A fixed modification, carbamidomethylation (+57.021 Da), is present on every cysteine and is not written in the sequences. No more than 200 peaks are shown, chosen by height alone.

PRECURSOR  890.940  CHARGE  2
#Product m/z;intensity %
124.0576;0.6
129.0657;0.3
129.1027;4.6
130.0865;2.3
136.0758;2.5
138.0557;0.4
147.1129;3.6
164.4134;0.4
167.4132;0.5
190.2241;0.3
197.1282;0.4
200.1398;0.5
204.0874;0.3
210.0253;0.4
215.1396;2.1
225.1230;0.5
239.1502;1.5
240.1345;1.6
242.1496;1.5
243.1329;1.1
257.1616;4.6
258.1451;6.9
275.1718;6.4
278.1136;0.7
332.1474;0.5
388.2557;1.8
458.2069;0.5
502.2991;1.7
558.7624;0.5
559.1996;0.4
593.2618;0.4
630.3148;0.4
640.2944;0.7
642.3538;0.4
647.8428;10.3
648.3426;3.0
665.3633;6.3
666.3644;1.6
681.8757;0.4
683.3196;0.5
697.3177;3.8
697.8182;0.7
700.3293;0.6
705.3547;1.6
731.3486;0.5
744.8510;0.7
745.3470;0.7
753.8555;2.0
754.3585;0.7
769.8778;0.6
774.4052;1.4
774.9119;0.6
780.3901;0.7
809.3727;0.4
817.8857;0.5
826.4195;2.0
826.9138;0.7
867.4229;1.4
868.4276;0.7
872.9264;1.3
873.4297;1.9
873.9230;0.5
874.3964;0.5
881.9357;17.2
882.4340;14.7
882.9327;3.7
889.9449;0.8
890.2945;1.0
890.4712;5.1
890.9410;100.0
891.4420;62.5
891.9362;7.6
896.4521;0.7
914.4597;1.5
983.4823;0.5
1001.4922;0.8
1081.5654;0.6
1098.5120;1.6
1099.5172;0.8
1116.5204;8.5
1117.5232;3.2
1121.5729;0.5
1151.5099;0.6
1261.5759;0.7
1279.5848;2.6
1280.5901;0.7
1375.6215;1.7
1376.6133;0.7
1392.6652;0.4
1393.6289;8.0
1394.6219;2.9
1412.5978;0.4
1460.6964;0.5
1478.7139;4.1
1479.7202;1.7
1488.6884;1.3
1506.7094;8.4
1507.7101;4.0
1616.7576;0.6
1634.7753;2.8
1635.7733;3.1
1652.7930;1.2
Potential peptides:
  Q[Deamidated]LEDGRTLSDYNIQK	90%
Formula: C75H121N21O29 | Share of listed intensity explained: 92% | Observed mass: 1779.865 Da | Residues whose order the peaks leave open: G5-R6, T7-L8
Identified fragments:
147.11	y1+
275.17	y2+
388.26	y3+
502.30	y4+
665.36	y5+
780.39	y6+
867.42	y7+
647.84	y11++
705.35	y12++
769.88	y13++
826.42	y14++
243.13	b2+
700.33	b6+
914.46	b8+
1001.49	b9+
1116.52	b10+
558.76	b10++
1279.58	b11+
640.29	b11++
1393.63	b12+
697.32	b12++
1506.71	b13+
753.86	b13++
1634.78	b14+
817.89	b14++
129.10	y1-H2O+
130.09	y1-NH3+
257.16	y2-H2O+
258.15	y2-NH3+
225.12	b2-H2O+
896.45	b8-H2O+
983.48	b9-H2O+
1098.51	b10-H2O+
1261.58	b11-H2O+
1375.62	b12-H2O+
1488.69	b13-H2O+
744.85	b13-H2O++
745.35	b13-NH3++
1616.76	b14-H2O+
809.37	b14-NH3++
215.14	a2+
1478.71	a13+
881.94	precursor-H2O++
890.94	precursor++
242.15	internal IQ
278.11	internal YN
136.08	Imm-Y
648.34	y11++ 13C
666.36	y5+ 13C
697.82	b12++ 13C
754.36	b13++ 13C
826.91	y14++ 13C
868.43	y7+ 13C
882.43	precursor-H2O++ 13C
882.93	precursor-H2O++ 13C2
891.44	precursor++ 13C
891.94	precursor++ 13C2
1099.52	b10-H2O+ 13C
1117.52	b10+ 13C
1280.59	b11+ 13C
1376.61	b12-H2O+ 13C
1394.62	b12+ 13C
1479.72	a13+ 13C
1507.71	b13+ 13C
1635.77	b14+ 13C

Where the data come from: This one is from Mus musculus. Conditions of this sample: material: primary hepatocytes; genotype: liver-specific Cluh knockout. The digestion used trypsin. Acquisition: HCD on Q Exactive.